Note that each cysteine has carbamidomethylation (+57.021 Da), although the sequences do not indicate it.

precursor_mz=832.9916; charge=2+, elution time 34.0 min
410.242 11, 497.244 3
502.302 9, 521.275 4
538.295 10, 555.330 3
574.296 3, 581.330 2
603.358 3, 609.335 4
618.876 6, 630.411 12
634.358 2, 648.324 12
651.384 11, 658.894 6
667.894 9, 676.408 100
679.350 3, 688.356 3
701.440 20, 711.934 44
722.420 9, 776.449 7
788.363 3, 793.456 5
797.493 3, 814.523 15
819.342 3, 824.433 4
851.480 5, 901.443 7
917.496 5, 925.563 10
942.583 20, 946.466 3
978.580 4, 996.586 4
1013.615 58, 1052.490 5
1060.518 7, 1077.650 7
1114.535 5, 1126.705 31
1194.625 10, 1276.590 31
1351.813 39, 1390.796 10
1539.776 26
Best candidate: LEAPQLAQIAKQVQK
Confidence in the match: almost certain, 99%
Mods: none; Elemental formula: C74H129N21O22; Bond coverage: 10 of 14; Organism: Arabidopsis thaliana; Precursor neutral mass: 1663.969 Da
Matched peaks:
ion	m/z
int APQL	410.242
y4	502.302
b5-H2O	521.275
y10-NH3^2+	555.330
b6-H2O	634.358
int PQLAQI	651.384
y12-NH3^2+	667.894
y12^2+	676.408
y6	701.440
y13^2+	711.934
y14^2+	776.449
y7-NH3	797.493
y7	814.523
b8	851.480
y8-NH3	925.563
y8	942.583
y9-NH3	996.586
y9	1013.615
y10	1126.705
y12	1351.813
b13	1390.796

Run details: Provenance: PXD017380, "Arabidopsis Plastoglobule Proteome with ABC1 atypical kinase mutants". Species: Arabidopsis thaliana. Recorded for this sample: strain: Col-0; time: 2.5 weeks growth; medium: soil, 16 hour photoperiod. The protease used was trypsin. The spectra were recorded on Q Exactive.